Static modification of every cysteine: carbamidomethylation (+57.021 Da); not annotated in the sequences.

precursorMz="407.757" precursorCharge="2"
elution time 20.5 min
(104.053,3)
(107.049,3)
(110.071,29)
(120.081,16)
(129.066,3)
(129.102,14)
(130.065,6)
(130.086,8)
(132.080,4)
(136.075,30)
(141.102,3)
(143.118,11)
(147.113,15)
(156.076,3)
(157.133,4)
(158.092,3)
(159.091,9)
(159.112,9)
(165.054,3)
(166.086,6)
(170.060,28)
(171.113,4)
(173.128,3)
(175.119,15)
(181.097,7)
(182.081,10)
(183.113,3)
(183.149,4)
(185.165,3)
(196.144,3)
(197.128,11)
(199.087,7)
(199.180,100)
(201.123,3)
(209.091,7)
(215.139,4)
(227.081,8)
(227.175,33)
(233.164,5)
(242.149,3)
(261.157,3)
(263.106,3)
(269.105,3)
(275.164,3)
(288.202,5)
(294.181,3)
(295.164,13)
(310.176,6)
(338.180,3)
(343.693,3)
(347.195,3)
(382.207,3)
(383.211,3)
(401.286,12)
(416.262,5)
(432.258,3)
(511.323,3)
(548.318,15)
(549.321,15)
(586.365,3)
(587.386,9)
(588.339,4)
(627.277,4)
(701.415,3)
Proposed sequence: ILIDVNK
How sure: 0.55
Next best: another sequence or form [0.45]
Fragment annotation: {"199.180": "a2", "227.175": "b2", "147.113": "y1", "129.102": "y1-H2O", "130.086": "y1-NH3", "588.339": "y5", "701.415": "y6", "261.157": "y2"}

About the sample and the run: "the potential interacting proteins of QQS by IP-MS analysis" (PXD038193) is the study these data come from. The sample was sourced from Arabidopsis thaliana. Sample details: material: anthers; time: flower stage 12-15; genotype: QQS overexpression (35S:QQS-GFP); extract: anti-GFP immunoprecipitation. Protease: trypsin. Instrument = LTQ; fragmentation = HCD.